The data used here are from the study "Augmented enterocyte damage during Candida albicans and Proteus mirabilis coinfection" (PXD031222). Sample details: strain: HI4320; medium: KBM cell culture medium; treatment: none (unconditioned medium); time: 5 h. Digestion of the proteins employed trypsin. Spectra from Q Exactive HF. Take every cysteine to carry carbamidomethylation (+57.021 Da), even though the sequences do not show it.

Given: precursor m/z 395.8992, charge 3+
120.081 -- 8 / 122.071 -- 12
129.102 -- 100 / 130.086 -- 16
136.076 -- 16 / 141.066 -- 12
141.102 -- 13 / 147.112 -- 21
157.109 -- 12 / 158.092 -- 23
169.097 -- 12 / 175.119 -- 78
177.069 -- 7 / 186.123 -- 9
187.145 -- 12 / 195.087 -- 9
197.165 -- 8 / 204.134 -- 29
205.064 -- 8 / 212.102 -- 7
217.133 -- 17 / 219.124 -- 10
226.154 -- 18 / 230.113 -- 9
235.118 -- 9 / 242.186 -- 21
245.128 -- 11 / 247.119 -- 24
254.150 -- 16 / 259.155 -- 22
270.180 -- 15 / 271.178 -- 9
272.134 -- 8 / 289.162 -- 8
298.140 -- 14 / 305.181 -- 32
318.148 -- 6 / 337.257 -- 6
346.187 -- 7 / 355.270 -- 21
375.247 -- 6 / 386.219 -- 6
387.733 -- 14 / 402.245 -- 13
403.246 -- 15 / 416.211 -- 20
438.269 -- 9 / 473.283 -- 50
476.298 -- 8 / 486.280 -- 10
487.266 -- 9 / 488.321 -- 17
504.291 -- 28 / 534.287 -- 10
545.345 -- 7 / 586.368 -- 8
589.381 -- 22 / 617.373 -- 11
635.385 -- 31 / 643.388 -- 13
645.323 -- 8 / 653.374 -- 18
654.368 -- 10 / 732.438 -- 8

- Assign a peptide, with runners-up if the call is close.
  LKIPAETQTGK
Chance of being right: 99%

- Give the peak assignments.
  147.112 = y1, 204.134 = y2, 305.181 = y3, 534.287 = y5, 416.211 = y8^2, 242.186 = b2, 355.270 = b3, 129.102 = y1-H2O, 130.086 = y1-NH3, 186.123 = y2-H2O, 645.323 = y6-H2O, 337.257 = b3-H2O, 298.140 = internal PAE
Apparently also in the isolation window: M(ox)GIALNR [z=2] - 175.119 = y1, 205.064 = b2, 289.162 = y2, 318.148 = b3, 402.245 = y3, 473.283 = y4, 586.368 = y5, 643.388 = y6